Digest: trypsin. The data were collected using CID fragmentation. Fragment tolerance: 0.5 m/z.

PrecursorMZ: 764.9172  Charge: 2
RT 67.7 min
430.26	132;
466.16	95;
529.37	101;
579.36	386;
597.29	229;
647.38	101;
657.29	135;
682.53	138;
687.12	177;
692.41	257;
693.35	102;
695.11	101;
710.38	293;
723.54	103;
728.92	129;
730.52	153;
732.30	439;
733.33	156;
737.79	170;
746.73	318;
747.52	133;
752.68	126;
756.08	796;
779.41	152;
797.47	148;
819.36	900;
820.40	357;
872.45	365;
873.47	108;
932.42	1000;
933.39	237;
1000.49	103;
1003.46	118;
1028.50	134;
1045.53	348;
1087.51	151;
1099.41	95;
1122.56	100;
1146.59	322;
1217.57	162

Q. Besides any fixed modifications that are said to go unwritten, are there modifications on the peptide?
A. No modification to report.

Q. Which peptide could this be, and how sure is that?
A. {"PTLATILSPEVMEK": "99%"}

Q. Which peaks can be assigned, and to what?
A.
* 732.30 = y6
* 819.36 = y7
* 932.42 = y8
* 1045.53 = y9
* 1146.59 = y10
* 1217.57 = y11
* 597.29 = b6
* 710.38 = b7
* 797.47 = b8
* 1122.56 = b11
* 1028.50 = y9-NH3
* 466.16 = b5-H2O
* 579.36 = b6-H2O
* 692.41 = b7-H2O
* 779.41 = b8-H2O
* 756.08 = precursor-H2O++
* 693.35 = b7-H2O isotope
* 733.33 = y6 isotope
* 820.40 = y7 isotope
* 933.39 = y8 isotope

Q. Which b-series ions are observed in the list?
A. b6, b7, b8 and b11.

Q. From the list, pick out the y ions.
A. y6, y7, y8, y9, y10 and y11.

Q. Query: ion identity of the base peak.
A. For m/z 932.42, the assignment is y8: the last 8 residues (LSPEVMEK), charge 1+.

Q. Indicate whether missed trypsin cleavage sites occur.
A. None were missed.